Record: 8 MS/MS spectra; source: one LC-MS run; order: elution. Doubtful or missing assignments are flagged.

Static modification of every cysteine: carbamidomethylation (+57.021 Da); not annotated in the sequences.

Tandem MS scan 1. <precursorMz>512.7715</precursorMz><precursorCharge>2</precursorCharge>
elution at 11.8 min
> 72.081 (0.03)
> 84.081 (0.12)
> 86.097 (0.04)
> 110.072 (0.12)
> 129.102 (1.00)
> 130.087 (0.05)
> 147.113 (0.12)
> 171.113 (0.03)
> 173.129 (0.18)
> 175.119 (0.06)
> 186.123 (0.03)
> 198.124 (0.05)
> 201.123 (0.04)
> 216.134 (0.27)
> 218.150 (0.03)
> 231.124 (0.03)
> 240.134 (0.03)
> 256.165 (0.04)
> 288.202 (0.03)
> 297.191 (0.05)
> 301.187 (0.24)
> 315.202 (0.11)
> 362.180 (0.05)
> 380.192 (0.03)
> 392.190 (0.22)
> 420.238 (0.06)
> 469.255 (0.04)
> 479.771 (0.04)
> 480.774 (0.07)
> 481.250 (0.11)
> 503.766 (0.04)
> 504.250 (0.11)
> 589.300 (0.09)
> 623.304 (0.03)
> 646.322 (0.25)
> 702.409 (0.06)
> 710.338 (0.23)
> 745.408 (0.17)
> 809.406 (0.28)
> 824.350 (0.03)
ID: SKVSSM(ox)LEK
Reliability: near certain
Other candidates: none found
PTMs: oxidation on M6
Calculated monoisotopic mass: 1023.5270 Da
Precursor mass error: +1.4 ppm
Protein match: Tetraspanin (A0A7M7LM93)
Ions assigned:
  129.102 y1-H2O
  809.406 y7
  216.134 b2
  710.338 y6
  745.408 y7-CH4SO
  147.113 y1
  84.081 K-NH3 immonium
  315.202 b3
  480.774 p-CH4SO++
  297.191 b3-H2O
  130.087 y1-NH3
  198.124 b2-H2O
  86.097 L/I immonium
  503.766 p-H2O++
  469.255 y8++
  623.304 y5
  72.081 V immonium

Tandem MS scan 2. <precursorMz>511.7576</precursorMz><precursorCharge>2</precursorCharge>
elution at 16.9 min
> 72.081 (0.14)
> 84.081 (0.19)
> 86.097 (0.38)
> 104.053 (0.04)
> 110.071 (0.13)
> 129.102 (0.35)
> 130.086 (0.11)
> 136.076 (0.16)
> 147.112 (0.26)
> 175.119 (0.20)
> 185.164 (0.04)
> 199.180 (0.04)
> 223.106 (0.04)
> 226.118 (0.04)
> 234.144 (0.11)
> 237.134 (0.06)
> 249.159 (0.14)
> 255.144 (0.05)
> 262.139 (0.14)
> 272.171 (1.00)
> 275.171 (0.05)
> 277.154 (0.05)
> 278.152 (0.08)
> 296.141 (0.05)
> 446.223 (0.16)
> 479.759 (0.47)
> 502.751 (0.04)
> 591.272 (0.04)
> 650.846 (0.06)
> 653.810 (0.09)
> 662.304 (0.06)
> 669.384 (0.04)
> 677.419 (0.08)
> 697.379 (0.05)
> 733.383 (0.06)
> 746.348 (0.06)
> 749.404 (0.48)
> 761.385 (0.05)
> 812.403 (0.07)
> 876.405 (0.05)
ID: RGVMM(ox)AVDK
Reliability: toss-up
Other candidates: RGVM(ox)MAVDK - toss-up
The fragments leave the site open.
Protein match: Heat shock protein 60 (100114031, A0A7M7G1E7)
Ions assigned for the leading candidate:
  479.759 p-CH4SO++
  129.102 y1-H2O
  147.112 y1
  84.081 K-NH3 immonium
  262.139 y2
  72.081 V immonium
  130.086 y1-NH3
  812.403 b8-CH4SO
  733.383 a7
  662.304 b6
  761.385 b7
  697.379 b7-CH4SO
  296.141 b5++
  876.405 b8
  591.272 b5
  502.751 p-H2O++
  104.053 M immonium

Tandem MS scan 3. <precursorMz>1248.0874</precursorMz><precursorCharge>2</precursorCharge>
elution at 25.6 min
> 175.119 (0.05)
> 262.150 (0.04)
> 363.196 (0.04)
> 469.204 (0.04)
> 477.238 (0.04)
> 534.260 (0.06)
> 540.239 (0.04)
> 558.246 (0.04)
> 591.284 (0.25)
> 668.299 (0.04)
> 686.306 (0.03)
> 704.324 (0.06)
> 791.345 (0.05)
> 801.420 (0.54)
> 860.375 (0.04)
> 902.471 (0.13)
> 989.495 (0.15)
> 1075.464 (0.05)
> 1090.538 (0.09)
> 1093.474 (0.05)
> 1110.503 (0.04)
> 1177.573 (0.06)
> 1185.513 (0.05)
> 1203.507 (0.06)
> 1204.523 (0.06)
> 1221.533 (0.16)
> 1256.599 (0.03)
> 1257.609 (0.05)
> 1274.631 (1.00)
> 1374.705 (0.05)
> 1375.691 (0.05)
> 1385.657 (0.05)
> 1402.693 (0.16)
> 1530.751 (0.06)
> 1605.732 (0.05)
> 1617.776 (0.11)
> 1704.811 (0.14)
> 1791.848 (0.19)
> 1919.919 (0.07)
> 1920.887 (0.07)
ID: AASSTSAQSSSQQPSTSTPIGGNTSR
Reliability: near certain
Other candidates: none found
PTMs: none
Calculated monoisotopic mass: 2494.1532 Da
Precursor mass error: +2.8 ppm
Protein match: Lamin Dm0 (100122279, A0A7M7GAW3)
Ions assigned:
  1274.631 y13
  801.420 y8
  591.284 y6
  1791.848 y18
  1221.533 b13
  1402.693 y14
  989.495 y10
  1704.811 y17
  902.471 y9
  1617.776 y16
  1090.538 y11
  1919.919 y19
  704.324 b8
  1204.523 b13-NH3
  1203.507 b13-H2O
  1530.751 y15
  534.260 y5
  1177.573 y12
  1385.657 y14-NH3
  1257.609 y13-NH3
  1093.474 b12
  791.345 b9
  1075.464 b12-H2O
  175.119 y1
  363.196 y3
  262.150 y2
  860.375 b10-H2O
  477.238 y4
  558.246 b7-H2O
  686.306 b8-H2O
  1256.599 y13-H2O

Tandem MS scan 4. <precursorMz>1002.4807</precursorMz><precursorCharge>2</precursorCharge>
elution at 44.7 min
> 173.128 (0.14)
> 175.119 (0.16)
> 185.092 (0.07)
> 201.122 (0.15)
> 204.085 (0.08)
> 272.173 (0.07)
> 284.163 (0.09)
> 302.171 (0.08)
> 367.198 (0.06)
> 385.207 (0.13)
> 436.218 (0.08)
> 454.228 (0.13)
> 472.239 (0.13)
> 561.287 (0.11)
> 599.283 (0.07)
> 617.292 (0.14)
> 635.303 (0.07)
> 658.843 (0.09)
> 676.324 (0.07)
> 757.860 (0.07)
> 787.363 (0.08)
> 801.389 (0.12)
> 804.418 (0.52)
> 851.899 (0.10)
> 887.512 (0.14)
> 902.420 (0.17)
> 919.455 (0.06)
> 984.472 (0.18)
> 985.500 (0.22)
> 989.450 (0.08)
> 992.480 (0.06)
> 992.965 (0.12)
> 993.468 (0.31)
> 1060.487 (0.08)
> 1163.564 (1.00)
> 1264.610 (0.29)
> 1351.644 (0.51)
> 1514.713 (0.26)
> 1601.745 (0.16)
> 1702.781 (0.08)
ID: SLTTSYSTPFDSRPTSEK
Reliability: near certain
Other candidates: none found
PTMs: none
Calculated monoisotopic mass: 2002.9484 Da
Precursor mass error: -0.8 ppm
Protein match: Zasp-like motif domain-containing protein (A0A7M6UDN7)
Ions assigned:
  1163.564 y10
  804.418 y7
  1351.644 y12
  993.468 p-H2O++
  1264.610 y11
  1514.713 y13
  902.420 y16++
  1601.745 y14
  201.122 b2
  173.128 a2
  385.207 b4-H2O
  472.239 b5-H2O
  561.287 y5
  851.899 y15++
  284.163 b3-H2O
  302.171 b3
  1702.781 y15
  676.324 y12++
  757.860 y13++
  635.303 b6-H2O
  919.455 y8

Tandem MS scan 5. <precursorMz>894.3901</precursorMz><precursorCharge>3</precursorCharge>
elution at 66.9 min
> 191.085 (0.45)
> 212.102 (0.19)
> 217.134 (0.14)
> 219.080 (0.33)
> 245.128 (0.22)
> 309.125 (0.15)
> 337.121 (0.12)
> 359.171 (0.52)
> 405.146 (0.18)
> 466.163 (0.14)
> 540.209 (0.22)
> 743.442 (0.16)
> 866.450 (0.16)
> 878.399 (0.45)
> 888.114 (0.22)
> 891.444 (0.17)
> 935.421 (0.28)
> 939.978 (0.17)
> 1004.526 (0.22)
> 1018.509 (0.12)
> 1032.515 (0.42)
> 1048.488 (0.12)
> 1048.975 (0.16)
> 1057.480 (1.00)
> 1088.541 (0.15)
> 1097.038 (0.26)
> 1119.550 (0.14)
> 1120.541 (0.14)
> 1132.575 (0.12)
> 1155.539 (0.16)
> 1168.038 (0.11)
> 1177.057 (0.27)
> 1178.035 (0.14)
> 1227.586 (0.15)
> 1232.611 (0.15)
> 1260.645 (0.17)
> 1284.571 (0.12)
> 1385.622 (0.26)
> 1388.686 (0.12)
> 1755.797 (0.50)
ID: SMEGYPFNPCLTEAQYKEMEEK
Reliability: very likely
Other candidates: none found
PTMs: only the fixed ones
Calculated monoisotopic mass: 2680.1495 Da
Precursor mass error: -0.4 ppm
Ions assigned:
  1057.480 y17++
  359.171 internal PFN
  1755.797 y14
  878.399 y14++
  191.085 a2
  219.080 b2
  935.421 y15++
  1385.622 y11
  245.128 internal PF
  212.102 internal NP
  405.146 b4
  1155.539 y9
  1048.975 y17-NH3++
  217.134 internal PF-CO
  1284.571 y10

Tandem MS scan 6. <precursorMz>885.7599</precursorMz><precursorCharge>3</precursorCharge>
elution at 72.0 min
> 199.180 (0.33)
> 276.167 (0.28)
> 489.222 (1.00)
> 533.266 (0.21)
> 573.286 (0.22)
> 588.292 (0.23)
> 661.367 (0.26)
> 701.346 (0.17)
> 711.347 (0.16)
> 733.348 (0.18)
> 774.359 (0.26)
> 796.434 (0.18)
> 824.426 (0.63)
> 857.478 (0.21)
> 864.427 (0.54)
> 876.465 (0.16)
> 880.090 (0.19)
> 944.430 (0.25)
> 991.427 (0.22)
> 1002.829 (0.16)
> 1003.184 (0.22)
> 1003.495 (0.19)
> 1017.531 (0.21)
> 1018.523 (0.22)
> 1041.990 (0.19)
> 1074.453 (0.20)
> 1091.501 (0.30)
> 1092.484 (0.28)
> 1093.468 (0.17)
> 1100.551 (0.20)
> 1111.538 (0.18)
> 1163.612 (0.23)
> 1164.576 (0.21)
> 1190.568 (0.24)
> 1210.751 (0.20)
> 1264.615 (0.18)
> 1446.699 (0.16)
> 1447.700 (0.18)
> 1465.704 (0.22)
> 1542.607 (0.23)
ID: KSELDGAENFVTEAM(ox)ENIKQETR
Reliability: very likely
Other candidates: none found
PTMs: oxidation on M15
Calculated monoisotopic mass: 2654.2494 Da
Precursor mass error: +3.2 ppm
Ions assigned:
  864.427 p-CH4SO+++
  1091.501 b10
  276.167 y2
  661.367 y5
  944.430 b9
  1190.568 b11
  573.286 b5
  1465.704 y12
  1164.576 y9
  533.266 y4
  1017.531 y8
  880.090 p-NH3+++
  1041.990 y18++
  733.348 y12++
  1447.700 y12-H2O
  701.346 b7

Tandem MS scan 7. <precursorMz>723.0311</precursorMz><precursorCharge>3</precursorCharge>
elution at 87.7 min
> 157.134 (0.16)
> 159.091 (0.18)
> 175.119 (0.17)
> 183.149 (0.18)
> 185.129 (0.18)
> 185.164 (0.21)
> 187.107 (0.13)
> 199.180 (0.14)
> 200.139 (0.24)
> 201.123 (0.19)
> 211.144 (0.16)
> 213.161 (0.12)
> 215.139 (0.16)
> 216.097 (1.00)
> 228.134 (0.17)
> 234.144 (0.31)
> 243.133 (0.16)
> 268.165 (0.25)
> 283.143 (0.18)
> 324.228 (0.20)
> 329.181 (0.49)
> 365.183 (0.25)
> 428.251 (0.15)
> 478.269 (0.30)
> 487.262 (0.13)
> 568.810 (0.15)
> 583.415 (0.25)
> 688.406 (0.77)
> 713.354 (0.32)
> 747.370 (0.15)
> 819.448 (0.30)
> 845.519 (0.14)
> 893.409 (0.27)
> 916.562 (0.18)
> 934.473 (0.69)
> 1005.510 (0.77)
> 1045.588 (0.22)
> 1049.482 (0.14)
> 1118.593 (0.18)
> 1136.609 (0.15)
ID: TNIVGDFTSNLADMPILMSK
Reliability: near certain
Other candidates: none found
PTMs: none
Calculated monoisotopic mass: 2166.0701 Da
Precursor mass error: +0.6 ppm
Protein match: Uncharacterized protein (A0A7M7G7X2)
Ions assigned:
  216.097 b2
  688.406 y6
  1005.510 y9
  934.473 y8
  329.181 b3
  234.144 y2
  819.448 y7
  478.269 y4
  365.183 y3
  200.139 internal NI-CO
  185.164 internal IV-CO
  324.228 internal PIL
  1118.593 y10
  183.149 internal PI-CO
  185.129 internal LA
  228.134 internal NI
  157.134 internal LA-CO
  211.144 internal PI
  747.370 b7
  428.251 b4
  1049.482 b10
  213.161 internal IV

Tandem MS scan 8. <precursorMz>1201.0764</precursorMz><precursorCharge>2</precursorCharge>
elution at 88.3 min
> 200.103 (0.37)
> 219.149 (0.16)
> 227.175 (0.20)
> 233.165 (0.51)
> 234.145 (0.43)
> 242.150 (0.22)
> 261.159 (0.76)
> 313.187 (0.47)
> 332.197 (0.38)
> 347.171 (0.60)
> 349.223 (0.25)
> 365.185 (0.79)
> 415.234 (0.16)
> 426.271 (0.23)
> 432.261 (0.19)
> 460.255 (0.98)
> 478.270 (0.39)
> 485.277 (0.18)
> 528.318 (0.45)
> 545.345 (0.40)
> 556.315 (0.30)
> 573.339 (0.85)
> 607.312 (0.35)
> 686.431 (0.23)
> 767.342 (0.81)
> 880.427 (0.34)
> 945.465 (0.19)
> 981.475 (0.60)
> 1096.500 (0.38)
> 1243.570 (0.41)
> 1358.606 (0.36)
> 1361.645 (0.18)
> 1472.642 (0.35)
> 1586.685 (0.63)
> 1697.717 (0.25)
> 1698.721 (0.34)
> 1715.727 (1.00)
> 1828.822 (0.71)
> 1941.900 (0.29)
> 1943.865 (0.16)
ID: LFAQLIENNDFDTLCEIMSK
Reliability: near certain
Other candidates: none found
PTMs: only the fixed ones
Calculated monoisotopic mass: 2400.1341 Da
Precursor mass error: +1.7 ppm
Protein match: Leucine-rich PPR motif-containing protein, mitochondrial (A0A7M7LV84)
Ions assigned:
  1715.727 y14
  460.255 b4
  573.339 b5
  767.342 y6
  365.185 y3
  261.159 b2
  1828.822 y15
  1586.685 y13
  981.475 y8
  347.171 y3-H2O
  233.165 a2
  313.187 internal AQL
  234.145 y2
  1243.570 y10
  545.345 a5
  478.270 y4
  332.197 b3
  1096.500 y9
  200.103 internal AQ
  1358.606 y11
  607.312 y5
  1472.642 y12
  880.427 y7
  1698.721 y14-H2O iso1
  556.315 b5-NH3
  1941.900 y16
  1697.717 y14-H2O
  686.431 b6
  426.271 internal AQLI
  242.150 internal QL
  227.175 internal LI
  432.261 a4

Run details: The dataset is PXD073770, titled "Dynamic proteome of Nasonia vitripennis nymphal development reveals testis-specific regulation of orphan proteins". organism=Nasonia vitripennis. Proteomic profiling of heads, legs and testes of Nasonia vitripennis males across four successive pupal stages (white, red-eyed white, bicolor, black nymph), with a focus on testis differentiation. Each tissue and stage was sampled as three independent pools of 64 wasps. Digestion was done with trypsin. The spectra were recorded on Q Exactive HF.